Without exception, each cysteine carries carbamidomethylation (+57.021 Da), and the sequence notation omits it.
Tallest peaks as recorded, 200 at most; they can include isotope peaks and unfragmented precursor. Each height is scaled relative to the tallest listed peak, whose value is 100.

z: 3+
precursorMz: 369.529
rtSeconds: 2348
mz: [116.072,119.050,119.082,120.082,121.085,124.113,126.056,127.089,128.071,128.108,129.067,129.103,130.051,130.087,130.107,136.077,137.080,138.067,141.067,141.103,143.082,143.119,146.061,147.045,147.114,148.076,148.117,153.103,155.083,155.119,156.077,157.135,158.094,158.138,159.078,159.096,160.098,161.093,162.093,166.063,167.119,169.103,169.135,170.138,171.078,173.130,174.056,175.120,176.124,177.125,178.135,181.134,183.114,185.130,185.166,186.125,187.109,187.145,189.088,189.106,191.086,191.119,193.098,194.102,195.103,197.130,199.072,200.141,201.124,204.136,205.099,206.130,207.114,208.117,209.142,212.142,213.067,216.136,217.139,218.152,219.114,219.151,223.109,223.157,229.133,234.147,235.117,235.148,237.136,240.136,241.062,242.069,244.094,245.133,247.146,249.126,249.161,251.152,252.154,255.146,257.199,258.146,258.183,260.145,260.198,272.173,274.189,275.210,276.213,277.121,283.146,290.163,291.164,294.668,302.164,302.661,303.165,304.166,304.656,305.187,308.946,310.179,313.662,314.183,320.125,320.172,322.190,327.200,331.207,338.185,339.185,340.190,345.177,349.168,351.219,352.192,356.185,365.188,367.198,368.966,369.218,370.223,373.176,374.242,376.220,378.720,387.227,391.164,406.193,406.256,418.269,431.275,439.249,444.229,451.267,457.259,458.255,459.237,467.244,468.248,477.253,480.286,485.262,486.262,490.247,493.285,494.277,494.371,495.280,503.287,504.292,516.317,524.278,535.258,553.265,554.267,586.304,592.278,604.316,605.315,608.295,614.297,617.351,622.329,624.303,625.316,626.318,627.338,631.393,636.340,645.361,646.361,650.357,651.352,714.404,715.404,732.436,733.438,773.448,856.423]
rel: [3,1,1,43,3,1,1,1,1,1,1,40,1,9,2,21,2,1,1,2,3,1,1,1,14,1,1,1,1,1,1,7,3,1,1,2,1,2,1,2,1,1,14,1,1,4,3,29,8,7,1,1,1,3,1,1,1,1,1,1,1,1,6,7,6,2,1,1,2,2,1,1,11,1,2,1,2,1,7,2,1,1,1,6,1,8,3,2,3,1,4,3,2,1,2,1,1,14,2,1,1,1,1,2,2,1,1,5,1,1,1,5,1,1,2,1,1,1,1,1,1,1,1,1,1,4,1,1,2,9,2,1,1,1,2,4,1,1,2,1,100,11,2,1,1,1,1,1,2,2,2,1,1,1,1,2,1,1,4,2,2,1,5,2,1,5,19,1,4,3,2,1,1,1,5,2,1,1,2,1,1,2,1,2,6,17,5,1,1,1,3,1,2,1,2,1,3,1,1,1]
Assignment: HLSFESMKK
Estimated confidence: very strong, 99%
Modified residues: none
Explained intensity: 27%
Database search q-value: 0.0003
Residues the ladder does not order: S6-M7
Identified fragments: 120.082 Imm-F, 121.085 Imm-F 13C, 129.103 y(1)-H2O, 130.087 y(1)-NH3, 130.107 y(1)-H2O 13C, 147.114 y(1), 148.117 y(1) 13C, 223.157 a(2), 247.146 y(4) 2+, 251.152 b(2), 252.154 b(2) 13C, 257.199 y(2)-H2O, 258.183 y(2)-NH3, 275.210 y(2), 276.213 y(2) 13C, 302.661 y(5)-H2O 2+, 320.172 b(3)-H2O, 338.185 b(3), 339.185 b(3) 13C, 340.190 b(3) 13C2, 467.244 b(4)-H2O, 468.248 b(4)-H2O 13C, 485.262 y(8) 2+, 493.285 y(4), 586.304 a(5), 604.316 y(5)-H2O, 605.315 y(5)-H2O 13C, 614.297 b(5), 622.329 y(5), 856.423 y(7)

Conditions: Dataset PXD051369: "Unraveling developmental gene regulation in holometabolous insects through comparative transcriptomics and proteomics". This sample is of Bombyx mori origin. Sample details: material: whole animal; time: egg, freshly laid (white); stage: egg. Protease used: trypsin. Run on Orbitrap Exploris 480, fragmented with HCD.